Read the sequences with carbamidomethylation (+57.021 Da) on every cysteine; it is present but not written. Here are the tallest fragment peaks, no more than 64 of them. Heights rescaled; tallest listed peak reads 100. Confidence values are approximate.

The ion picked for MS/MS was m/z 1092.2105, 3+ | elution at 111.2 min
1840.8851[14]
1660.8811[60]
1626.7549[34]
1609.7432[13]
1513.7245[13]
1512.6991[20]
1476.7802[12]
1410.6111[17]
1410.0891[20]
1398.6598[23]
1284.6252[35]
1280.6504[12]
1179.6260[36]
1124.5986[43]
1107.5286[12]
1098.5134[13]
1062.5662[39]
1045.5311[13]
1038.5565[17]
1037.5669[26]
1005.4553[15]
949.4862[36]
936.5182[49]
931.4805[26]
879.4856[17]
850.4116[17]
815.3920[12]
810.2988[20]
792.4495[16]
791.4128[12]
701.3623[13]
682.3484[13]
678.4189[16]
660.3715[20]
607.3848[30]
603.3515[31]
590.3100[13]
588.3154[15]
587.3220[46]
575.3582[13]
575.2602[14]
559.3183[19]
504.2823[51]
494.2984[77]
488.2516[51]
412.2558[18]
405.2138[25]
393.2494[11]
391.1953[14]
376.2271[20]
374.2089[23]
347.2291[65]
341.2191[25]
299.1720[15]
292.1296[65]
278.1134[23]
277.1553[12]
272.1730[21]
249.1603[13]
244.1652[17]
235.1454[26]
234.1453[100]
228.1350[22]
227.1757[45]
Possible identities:
- VLYQVGMTGIPIYNVNNNCSTGSNALFLSK | 99%
Modifications: only the fixed ones
Theoretical neutral mass: 3273.6162 Da
Precursor error: -2.0 ppm
Matched intensity: 68%
Cleavages seen: 20 of 29
Observed mass: 3273.610 Da
Stretches of unproven order: V1-Y3, T8-G9, P11-V15, S23-N24, S29-K30
Peak annotations: y2 = 234.1453; y4 = 494.2984; y3 = 347.2291; int YQ = 292.1296; int PIYN = 488.2516; b4 = 504.2823; y9 = 936.5182; int PIYNV = 587.3220; y11 = 1124.5986; b10 = 1062.5662; b9 = 949.4862; y12 = 1284.6252; y15 = 1626.7549; b5 = 603.3515; y5 = 607.3848; y10 = 1037.5669; b9-H2O = 931.4805; int LYQ = 405.2138; int PIY = 374.2089; y13 = 1398.6598; int YN = 278.1134; int QV = 228.1350; b3 = 376.2271; b6 = 660.3715; y14 = 1512.6991; y8 = 879.4856; y6 = 678.4189; int NAL = 299.1720; int YQV = 391.1953; int PIYNVN = 701.3623; y20-NH3^2 = 1098.5134; y15-NH3 = 1609.7432; b10-NH3 = 1045.5311; int LY-CO = 249.1603; a5 = 575.3582; b7 = 791.4128; int LY = 277.1553

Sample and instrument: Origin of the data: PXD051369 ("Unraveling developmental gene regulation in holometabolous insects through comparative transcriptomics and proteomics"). The sample material stems from Bombyx mori. Experimental condition: material: whole animal; time: egg, freshly laid (white); stage: egg. Digest: trypsin. Instrument = Orbitrap Exploris 480; fragmentation = HCD.